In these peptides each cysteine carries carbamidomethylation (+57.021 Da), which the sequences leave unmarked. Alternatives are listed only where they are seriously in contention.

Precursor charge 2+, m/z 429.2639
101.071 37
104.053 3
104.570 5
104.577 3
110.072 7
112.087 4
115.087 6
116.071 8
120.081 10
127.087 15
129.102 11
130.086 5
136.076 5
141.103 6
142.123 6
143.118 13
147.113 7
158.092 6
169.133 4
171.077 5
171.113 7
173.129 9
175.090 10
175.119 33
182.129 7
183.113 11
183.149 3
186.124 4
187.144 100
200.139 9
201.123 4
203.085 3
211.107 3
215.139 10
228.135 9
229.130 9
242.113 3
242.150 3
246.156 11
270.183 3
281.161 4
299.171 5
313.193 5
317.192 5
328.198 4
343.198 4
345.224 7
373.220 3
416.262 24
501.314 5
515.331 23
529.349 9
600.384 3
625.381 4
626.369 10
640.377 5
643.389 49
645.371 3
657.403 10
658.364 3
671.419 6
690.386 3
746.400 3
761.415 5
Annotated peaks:
y1 +R 175.119
y2 +A 246.156
y3 +V 345.224
y4 +A 416.262
y5 +V 515.331
y6 +Q 643.389
b2 +TI 215.139
b3 +Q 343.198
y1-NH3 158.092
y2-NH3 229.130
y3-NH3 328.198
y6-NH3 626.369
a2 187.144
VA-CO internal 143.118
VA internal 171.113
QV-CO internal 200.139
QV internal 228.135
IQ internal 242.150
VAV internal 270.183
QVA internal 299.171
imm Q 101.071
imm R-NH3 112.087
Best candidate: TIQVAVAR, near certain
Mods: none
Chemical formula: C37H68N12O11
Mass error: +0.2 ppm
Bonds covered: 6 of 7
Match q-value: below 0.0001
Taxon: Bordetella bronchiseptica
Precursor neutral mass: 856.513 Da

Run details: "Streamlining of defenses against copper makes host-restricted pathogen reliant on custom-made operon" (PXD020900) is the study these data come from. Source species: Bordetella bronchiseptica. Sample conditions: material: cells; medium: Stainer-Scholte medium. Enzyme: trypsin. Which instrument? Q Exactive.